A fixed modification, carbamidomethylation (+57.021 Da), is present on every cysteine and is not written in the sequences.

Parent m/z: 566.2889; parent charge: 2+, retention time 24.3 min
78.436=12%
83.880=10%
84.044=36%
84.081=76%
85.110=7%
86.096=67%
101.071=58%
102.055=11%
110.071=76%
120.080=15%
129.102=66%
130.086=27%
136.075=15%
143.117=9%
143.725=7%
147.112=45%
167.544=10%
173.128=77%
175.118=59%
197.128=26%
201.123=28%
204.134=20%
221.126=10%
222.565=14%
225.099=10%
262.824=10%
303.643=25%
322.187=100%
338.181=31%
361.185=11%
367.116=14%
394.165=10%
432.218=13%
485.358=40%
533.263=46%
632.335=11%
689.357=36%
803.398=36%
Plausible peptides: {"SLQNGVTAADR": "99%"}
Modifications: none | Elemental formula: C45H78N16O18 | Calculated mass: 1130.5680 Da | Mass error: -4.2 ppm | Intensity explained: 41% | Termini: one end was not made by the enzyme
Peak labels: 175.118 y1 | 361.185 y3 | 432.218 y4 | 533.263 y5 | 632.335 y6 | 689.357 y7 | 803.398 y8 | 201.123 b2 | 173.128 a2 | 84.044 imm Q-NH3 | 86.096 imm L/I | 101.071 imm Q

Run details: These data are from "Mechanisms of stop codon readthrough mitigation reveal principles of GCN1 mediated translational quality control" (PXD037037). The study covers Caenorhabditis elegans and Homo sapiens. enzyme=trypsin. Acquisition: HCD on Q Exactive HF.